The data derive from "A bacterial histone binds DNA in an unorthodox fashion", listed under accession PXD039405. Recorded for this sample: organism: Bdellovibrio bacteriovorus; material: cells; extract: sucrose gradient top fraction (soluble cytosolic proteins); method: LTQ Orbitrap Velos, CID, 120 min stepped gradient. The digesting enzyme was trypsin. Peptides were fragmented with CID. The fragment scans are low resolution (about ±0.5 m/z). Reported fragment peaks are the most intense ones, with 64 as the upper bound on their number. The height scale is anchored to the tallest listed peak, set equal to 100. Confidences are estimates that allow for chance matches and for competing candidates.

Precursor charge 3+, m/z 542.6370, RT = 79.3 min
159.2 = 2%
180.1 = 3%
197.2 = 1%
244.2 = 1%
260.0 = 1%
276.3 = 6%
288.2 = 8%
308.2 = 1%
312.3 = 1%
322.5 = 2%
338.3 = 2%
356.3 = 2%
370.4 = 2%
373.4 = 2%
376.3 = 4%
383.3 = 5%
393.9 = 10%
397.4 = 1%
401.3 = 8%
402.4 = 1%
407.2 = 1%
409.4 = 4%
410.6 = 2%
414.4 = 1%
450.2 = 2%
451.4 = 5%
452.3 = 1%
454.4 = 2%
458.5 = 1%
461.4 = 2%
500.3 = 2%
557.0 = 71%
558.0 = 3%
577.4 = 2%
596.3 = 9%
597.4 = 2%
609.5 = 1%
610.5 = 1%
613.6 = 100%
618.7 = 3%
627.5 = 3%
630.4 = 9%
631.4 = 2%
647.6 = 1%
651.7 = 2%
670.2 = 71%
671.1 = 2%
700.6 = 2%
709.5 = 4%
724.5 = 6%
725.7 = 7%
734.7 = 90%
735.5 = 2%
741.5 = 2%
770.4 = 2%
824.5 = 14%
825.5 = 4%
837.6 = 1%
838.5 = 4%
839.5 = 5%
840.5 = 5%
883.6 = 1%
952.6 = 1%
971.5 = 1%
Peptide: SAEILINVRPQETR, 0.99
Calculated mass: 1624.8897 Da
Precursor mass error: -0.3 ppm
Matched intensity: 77%
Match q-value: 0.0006
Matched peaks:
276.3,y2
630.4,y5
393.9,y6++
557.0,y9++
613.6,y10++
670.2,y11++
734.7,y12++
288.2,b3
401.3,b4
627.5,b6
741.5,b7
725.7,y12-H2O++
383.3,b4-H2O
724.5,b7-NH3
402.4,b4 M+1
631.4,y5 M+1